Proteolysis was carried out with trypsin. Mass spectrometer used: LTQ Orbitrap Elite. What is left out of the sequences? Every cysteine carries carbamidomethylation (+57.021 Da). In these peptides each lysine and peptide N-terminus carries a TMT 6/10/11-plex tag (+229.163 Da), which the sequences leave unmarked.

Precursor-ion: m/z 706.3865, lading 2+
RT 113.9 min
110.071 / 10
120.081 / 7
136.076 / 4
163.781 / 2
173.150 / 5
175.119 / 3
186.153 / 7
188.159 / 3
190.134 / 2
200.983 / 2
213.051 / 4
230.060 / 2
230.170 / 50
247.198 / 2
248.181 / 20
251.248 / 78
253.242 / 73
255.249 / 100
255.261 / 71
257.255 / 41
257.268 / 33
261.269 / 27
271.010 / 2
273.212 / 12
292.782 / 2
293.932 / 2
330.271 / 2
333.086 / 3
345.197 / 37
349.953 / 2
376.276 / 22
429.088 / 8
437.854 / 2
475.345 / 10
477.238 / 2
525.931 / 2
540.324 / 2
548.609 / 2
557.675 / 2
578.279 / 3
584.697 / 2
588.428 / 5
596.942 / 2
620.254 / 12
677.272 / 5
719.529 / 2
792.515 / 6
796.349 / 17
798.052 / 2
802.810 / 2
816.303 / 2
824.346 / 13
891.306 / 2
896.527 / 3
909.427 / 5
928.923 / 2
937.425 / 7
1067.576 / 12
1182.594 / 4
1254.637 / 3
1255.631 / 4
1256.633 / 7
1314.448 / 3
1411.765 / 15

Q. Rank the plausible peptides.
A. N(deam)CDGFLVK
Estimated confidence: 0.99
Close rivals: nothing close

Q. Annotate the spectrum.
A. 376.276 y1 | 475.345 y2 | 588.428 y3 | 792.515 y5 | 1067.576 y7 | 345.197 b1 | 620.254 b3 | 677.272 b4 | 824.346 b5 | 937.425 b6 | 477.238 a2 | 796.349 a5 | 909.427 a6 | 1411.765 parent | 120.081 imm(F) | 230.170 intact tag

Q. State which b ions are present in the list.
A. b1, b3, b4, b5 and b6.

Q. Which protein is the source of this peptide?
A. aconitate hydratase (A0A3Q2DEW0), residues 53 to 60.

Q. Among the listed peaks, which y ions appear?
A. y1, y2, y3, y5 and y7.

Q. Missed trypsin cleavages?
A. None present.